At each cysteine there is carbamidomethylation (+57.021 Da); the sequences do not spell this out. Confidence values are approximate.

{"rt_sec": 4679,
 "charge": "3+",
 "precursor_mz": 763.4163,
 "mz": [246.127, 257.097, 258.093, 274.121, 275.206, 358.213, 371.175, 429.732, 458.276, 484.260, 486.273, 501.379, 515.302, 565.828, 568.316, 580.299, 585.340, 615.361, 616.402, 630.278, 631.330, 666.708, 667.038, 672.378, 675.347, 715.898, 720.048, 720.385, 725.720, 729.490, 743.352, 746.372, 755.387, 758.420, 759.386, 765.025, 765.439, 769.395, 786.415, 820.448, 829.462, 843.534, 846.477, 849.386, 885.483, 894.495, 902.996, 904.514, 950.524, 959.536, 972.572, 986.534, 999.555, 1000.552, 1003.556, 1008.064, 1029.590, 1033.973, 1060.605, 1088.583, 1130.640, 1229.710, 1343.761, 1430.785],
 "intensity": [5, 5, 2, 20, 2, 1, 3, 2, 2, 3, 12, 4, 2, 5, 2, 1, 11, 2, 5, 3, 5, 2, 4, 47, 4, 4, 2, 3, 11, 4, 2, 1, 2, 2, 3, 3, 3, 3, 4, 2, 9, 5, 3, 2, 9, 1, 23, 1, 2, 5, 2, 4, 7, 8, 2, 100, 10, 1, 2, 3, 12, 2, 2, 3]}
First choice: LCPIFQVSNVTGENLDLLKK (99%)
Mods: only the fixed ones | Calculated mass: 2287.2246 Da | Error: +1.1 ppm | Share of listed intensity explained: 81% | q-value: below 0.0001 | Residues the ladder does not order: none
Fragment annotation: {"a2": 246.127, "internal-CP": 258.093, "b2": 274.121, "y2": 275.206, "internal-PIF": 358.213, "b3": 371.175, "b4": 484.260, "internal-PIFQ": 486.273, "y4": 501.379, "y9++": 515.302, "y10++": 565.828, "internal-PIFQV": 585.340, "y11++": 615.361, "y5": 616.402, "b5": 631.330, "y12++": 672.378, "y13++": 715.898, "y19+++": 725.720, "y6": 729.490, "b6": 759.386, "y14++": 765.439, "y15-H2O++": 820.448, "y15++": 829.462, "y7": 843.534, "y16-NH3++": 894.495, "y16++": 902.996, "y17-H2O++": 950.524, "y17++": 959.536, "y8": 972.572, "y18-NH3++": 999.555, "y18++": 1008.064, "y9": 1029.590, "y10": 1130.640, "y11": 1229.710, "y12": 1343.761, "y13": 1430.785}

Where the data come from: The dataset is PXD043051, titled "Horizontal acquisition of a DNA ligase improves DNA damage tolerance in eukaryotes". The specimen is from Adineta vaga. Recorded for this sample: material: whole animal soluble protein extract. Digest: trypsin. Instrument of acquisition: timsTOF Pro.